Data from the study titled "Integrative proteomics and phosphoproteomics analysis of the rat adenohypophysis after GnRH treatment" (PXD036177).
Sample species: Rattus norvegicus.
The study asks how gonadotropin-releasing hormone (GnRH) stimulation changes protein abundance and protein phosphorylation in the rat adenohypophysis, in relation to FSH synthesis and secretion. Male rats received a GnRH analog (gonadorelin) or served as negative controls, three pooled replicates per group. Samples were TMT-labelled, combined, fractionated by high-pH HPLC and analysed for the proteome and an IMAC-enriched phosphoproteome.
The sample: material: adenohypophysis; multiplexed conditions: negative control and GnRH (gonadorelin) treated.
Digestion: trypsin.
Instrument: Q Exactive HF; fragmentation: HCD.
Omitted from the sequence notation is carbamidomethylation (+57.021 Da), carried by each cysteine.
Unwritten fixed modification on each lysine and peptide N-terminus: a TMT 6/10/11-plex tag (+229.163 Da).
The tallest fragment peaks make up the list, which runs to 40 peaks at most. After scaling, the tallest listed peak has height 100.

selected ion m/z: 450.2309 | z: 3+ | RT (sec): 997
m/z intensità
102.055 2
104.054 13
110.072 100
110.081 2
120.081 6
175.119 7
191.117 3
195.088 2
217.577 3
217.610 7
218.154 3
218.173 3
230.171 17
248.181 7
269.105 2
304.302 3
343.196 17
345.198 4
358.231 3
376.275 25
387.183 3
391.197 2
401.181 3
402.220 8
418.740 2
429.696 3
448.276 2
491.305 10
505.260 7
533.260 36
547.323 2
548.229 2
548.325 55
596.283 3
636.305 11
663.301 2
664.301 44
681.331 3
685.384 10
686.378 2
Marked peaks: y1 +K 376.28, y2 +D 491.31, y3 +G 548.33, y4 +H 685.38, y4^2 343.20, b1 +N[+0.9840] 345.20, b2 +G 402.22, b3 +M 533.26, b4 +M 664.30, b5^2 +H 401.18, b6^2 +G 429.70, a4 636.31, HG internal 195.09, MH internal 269.11, imm. M 104.05, imm. H 110.07, cleaved tag 230.17
Top hit: N[+0.9840]GMMHGDK (0.99)
Elemental formula: C50[13C]8H95N13[15N]2O17S2; Error: +2.1 ppm; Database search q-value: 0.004; From protein: Beta-2-glycoprotein 1 (Apoh, P26644); Residues: 240-247; Species: Rattus norvegicus; Neutral mass: 1347.671 Da